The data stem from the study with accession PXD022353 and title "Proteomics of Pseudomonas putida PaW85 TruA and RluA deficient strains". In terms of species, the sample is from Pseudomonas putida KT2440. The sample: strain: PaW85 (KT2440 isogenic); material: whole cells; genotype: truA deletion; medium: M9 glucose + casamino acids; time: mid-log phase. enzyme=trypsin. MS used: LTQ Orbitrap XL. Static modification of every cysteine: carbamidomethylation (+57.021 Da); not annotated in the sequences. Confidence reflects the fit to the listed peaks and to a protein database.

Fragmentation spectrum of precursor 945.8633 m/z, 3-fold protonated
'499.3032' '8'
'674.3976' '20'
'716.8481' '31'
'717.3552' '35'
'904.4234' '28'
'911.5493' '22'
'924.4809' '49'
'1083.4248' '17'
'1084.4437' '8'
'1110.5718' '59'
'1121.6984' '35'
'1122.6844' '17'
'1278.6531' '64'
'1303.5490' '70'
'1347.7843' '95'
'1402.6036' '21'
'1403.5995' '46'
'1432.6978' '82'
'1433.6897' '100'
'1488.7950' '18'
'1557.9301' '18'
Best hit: RAASLPAEQWPAPLPEPLPIEAAGLLK [45%]; alternatively RAASLPAEQWPAPLPEPLPIEAAGILK [45%]
The I/L forms fit the peaks equally well.
Assigned peaks for the leading candidate: [(1347.7843, "y13"), (1278.6531, "b12"), (1110.5718, "b10"), (924.4809, "b9"), (1121.6984, "y11"), (911.5493, "y9"), (674.3976, "y13++"), (1557.9301, "y15"), (1488.7950, "b14"), (499.3032, "b5")]